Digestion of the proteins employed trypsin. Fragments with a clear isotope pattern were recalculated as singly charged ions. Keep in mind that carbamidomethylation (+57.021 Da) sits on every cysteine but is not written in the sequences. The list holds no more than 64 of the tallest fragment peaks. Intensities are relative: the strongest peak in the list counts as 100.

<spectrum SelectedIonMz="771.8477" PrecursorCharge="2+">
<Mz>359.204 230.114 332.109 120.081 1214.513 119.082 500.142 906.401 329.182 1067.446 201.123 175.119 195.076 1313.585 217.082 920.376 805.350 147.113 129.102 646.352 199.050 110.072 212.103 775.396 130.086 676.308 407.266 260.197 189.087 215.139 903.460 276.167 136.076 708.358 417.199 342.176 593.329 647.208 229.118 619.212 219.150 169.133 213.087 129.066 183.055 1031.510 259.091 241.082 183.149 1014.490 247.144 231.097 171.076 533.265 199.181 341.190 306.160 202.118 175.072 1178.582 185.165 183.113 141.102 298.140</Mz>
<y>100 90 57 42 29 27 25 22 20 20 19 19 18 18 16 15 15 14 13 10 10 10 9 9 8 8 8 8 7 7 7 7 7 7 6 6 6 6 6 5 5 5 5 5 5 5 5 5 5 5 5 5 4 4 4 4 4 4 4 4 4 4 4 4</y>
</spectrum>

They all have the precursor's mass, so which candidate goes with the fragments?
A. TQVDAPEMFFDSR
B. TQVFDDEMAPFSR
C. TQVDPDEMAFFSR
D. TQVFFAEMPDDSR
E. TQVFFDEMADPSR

Answer: E (TQVFFDEMADPSR). b and y ions matched: 5 for A, 7 for B, 5 for C, 7 for D and 10 for E.

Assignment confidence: high, 99%
Ion assignments: y3 (359.204); b2 (230.114); imm F (120.081); y10 (1214.513); b3 (329.182); y9 (1067.446); y1 (175.119); y11 (1313.585); y8 (920.376); y7 (805.350); b2-H2O (212.103); y6 (676.308); y3-NH3 (342.176); int VF-CO (219.150); b2-NH3 (213.087); int VF (247.144); y3-H2O (341.190); a2 (202.118)